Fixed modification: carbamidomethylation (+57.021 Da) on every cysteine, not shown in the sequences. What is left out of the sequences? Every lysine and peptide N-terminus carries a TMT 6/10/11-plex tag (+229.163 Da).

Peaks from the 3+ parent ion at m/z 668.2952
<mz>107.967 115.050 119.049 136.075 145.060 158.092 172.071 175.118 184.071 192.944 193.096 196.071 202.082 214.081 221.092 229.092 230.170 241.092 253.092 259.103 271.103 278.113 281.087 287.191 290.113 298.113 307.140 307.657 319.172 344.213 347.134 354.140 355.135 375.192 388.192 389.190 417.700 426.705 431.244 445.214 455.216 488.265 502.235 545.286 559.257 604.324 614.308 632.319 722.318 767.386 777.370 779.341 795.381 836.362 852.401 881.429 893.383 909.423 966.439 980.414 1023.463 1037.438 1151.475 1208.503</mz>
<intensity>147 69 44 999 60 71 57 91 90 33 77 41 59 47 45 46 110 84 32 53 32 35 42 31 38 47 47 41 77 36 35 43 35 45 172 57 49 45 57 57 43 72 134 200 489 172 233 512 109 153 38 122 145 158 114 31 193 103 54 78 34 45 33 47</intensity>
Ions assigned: 175.118 -> y1 +R, 319.172 -> y3 +GS, 388.192 -> y4 +S[Dehydrated], 445.214 -> y5 +G, 502.235 -> y6 +G, 559.257 -> y7 +G, 722.318 -> y8 +Y, 779.341 -> y9 +G, 836.362 -> y10 +G, 893.383 -> y11 +G, 980.414 -> y12 +S, 1037.438 -> y13 +G, 1151.475 -> y15 +GG, 1208.503 -> y16 +G, 287.191 -> b1 +G, 344.213 -> b2 +G, 431.244 -> b3 +S, 488.265 -> b4 +G, 545.286 -> b5 +G, 632.319 -> b6 +S, 795.381 -> b7 +Y, 852.401 -> b8 +G, 909.423 -> b9 +G, 966.439 -> b10 +G, 1023.463 -> b11 +G, 158.092 -> y1-NH3, 614.308 -> b6-H2O, 777.370 -> b7-H2O, 604.324 -> a6, 767.386 -> a7, 881.429 -> a9, 115.050 -> GG internal, 145.060 -> GS internal, 172.071 -> GGG internal, 184.071 -> GGS[Dehydrated] internal, 193.096 -> YG-CO internal, 196.071 -> S[Dehydrated]GS-H2O internal, 202.082 -> GSG internal, 214.081 -> S[Dehydrated]GS internal, 221.092 -> YG internal, 229.092 -> GGGG internal, 241.092 -> GGGS[Dehydrated] internal, 259.103 -> GSGG internal, 271.103 -> GS[Dehydrated]GS internal, 278.113 -> YGG internal, 136.075 -> immonium Y, 230.170 -> intact tag
Plausible peptides:
#1 GGSGGSYGGGGSGGGYGGGS[Dehydrated]GSR [0.80]
#2 GGSGGSYGGGGSGGGYGGGSGS[Dehydrated]R [0.05]
From protein: Keratin, type I cytoskeletal 9 (KRT9, P35527)
Location: 491-513
Neutral mass: 2001.864 Da

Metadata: Sample species: Mus musculus. Sample details: material: CD4+ T cell blasts; extract: streptavidin affinity purification; mixed: p110δ-AviTag vs control pull-down, unstimulated vs TCR-stimulated. Enzyme: trypsin. The instrument in this experiment was Q Exactive Plus; ions were fragmented by HCD.